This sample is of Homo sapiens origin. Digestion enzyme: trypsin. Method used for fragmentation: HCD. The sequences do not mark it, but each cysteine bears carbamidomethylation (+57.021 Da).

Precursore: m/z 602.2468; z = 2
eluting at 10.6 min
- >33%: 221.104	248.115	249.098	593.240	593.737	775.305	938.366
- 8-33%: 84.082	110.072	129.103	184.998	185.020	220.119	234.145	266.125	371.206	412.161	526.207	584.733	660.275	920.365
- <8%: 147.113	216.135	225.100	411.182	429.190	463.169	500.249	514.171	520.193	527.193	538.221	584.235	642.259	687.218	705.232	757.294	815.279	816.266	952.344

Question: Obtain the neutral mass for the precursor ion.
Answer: It comes to 1202.479 Da, via (m/z − 1.00728) × 2.

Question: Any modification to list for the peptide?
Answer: Yes (deamidation on N4).

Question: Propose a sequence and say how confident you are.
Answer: {"QHYN[Deamidated]CEHSK": "99%"}

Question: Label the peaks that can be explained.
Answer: y1 147.113, y2 234.145, y3 371.206, y4 500.249, y5 660.275, y6 775.305, y7 938.366, y8^2+ 538.221, b2 266.125, b3 429.190, y1-H2O 129.103, y2-H2O 216.135, y6-H2O 757.294, y7-H2O 920.365, b2-H2O 248.115, b2-NH3 249.098, b3-H2O 411.182, b3-NH3 412.161, b4-H2O 526.207, b4-NH3 527.193, b5-NH3 687.218, b6-H2O 815.279, b6-NH3 816.266, b7-H2O 952.344, b8-H2O^2+ 520.193, prec-H2O^2+ 593.240, prec-NH3^2+ 593.737, int. HS 225.100, int. CEHS 514.171, imm(K-NH3) 84.082, imm(H) 110.072

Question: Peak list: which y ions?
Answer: y1, y2, y3, y4, y5, y6, y7 and y8.